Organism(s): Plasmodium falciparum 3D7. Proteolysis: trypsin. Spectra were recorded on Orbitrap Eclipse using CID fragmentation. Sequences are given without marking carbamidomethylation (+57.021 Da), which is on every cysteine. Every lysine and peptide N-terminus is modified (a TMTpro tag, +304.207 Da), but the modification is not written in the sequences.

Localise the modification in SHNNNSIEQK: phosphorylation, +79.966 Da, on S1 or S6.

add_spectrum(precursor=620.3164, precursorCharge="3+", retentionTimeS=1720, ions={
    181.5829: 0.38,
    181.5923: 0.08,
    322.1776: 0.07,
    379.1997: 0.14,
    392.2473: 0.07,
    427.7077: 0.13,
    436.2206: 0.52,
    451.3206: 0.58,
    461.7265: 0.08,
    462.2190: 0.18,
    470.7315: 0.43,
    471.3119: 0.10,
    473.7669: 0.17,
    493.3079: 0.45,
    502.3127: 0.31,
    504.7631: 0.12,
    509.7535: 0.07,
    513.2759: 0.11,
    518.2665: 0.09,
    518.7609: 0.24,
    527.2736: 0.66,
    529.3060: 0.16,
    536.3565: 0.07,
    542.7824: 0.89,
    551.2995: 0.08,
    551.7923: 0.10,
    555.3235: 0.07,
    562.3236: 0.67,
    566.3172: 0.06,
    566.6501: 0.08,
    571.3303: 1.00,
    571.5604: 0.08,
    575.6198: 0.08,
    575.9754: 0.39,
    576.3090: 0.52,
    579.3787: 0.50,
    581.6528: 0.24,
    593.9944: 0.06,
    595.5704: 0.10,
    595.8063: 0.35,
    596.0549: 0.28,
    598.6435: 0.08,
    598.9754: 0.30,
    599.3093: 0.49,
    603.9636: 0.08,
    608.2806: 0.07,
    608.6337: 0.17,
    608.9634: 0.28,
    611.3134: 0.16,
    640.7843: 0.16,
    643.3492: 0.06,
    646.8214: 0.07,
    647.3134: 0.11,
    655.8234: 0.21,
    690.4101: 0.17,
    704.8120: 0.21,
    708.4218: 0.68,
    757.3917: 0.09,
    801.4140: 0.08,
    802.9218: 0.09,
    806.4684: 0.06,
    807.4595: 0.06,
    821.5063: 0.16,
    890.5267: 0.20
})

The fragment evidence, b4 2+ at 379.1997, b5 2+ at 436.2206 and b2 at 529.3060, agrees with S6 but not with S1. Site assignment: S6 (SHNNNS[Phospho]IEQK).

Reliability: 0.99
Ions assigned: y1 = 451.3206, y2 = 579.3787, y3 = 708.4218, y4 = 821.5063, b1 = 392.2473, b2 = 529.3060, b3 = 643.3492, b3 2+ = 322.1776, b4 = 757.3917, b4 2+ = 379.1997, b5 2+ = 436.2206, b8 2+ = 640.7843, b9 2+ = 704.8120, y3-H2O = 690.4101, y5-H3PO4 = 890.5267, b5-NH3 2+ = 427.7077, b6-H3PO4 2+ = 470.7315, b7-H3PO4 2+ = 527.2736, b9-H3PO4 2+ = 655.8234